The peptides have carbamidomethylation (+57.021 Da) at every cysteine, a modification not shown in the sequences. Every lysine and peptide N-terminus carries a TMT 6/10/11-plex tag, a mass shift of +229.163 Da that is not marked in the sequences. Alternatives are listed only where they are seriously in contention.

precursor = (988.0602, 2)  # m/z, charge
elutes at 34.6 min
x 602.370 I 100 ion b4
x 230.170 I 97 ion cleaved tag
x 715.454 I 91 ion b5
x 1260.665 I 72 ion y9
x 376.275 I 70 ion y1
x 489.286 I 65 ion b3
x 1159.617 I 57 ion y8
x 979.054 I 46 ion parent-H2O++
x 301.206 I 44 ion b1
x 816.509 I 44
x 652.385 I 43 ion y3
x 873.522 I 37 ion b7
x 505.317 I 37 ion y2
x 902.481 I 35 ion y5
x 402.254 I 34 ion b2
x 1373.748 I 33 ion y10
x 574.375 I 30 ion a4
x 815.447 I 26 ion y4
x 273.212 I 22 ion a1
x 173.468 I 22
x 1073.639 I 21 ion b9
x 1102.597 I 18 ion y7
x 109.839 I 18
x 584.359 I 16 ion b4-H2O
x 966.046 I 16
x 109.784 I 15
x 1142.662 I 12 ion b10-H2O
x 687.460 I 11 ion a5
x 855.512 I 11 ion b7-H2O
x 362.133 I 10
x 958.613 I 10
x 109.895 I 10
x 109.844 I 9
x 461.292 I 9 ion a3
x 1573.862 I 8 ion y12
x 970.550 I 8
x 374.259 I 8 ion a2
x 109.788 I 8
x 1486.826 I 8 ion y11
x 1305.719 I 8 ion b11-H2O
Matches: {"ATSLLTGLSSYFEK": "confident, 99%"}
Modifications: only the fixed ones | Chemical formula: C85[13C]8H149N17[15N]2O27 | Calculated mass: 1974.1079 Da | Error: -1.1 ppm | Bond coverage: 12 of 13 | Measured neutral mass: 1974.106 Da

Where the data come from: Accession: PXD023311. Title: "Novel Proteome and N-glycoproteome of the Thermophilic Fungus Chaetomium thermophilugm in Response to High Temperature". The sample analysed here came from Thermochaetoides thermophila. Conditions of this sample: strain: CGMCC 3.17990; material: mycelium; medium: CCM medium; time: 3 days growth; temperature: 30, 50 and 55 °C mixed in one TMT set; fraction: 8. Digest: trypsin. Data were collected with HCD fragmentation on Q Exactive Plus.